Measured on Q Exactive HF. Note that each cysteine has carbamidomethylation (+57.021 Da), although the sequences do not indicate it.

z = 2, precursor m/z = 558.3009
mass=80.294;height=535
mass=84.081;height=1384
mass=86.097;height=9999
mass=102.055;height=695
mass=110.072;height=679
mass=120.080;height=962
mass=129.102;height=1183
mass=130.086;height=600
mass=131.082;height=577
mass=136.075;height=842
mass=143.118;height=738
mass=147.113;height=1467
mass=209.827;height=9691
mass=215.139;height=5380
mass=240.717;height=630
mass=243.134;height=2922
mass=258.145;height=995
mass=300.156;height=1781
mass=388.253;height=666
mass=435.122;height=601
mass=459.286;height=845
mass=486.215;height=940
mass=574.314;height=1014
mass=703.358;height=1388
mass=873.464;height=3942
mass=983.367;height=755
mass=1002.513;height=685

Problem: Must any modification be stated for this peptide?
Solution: Yes, the peptide is modified: deamidation on Q2.

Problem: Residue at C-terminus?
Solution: Lysine (K)

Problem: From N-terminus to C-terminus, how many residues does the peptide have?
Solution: 9 residues long.

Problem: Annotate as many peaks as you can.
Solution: y(1) at 147.113 | y(3) at 388.253 | y(7) at 873.464 | y(8) at 1002.513 | b(2) at 243.134 | b(4) at 486.215 | y(1)-H2O at 129.102 | y(1)-NH3 at 130.086 | a(2) at 215.139 | K-NH3 immonium at 84.081 | L/I immonium at 86.097 | E immonium at 102.055

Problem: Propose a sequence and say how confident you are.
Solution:
1) LQ[Deamidated]NELEQIK (confidence 99%)

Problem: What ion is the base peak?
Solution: m/z 86.097: L/I immonium, the immonium ion of leucine or isoleucine.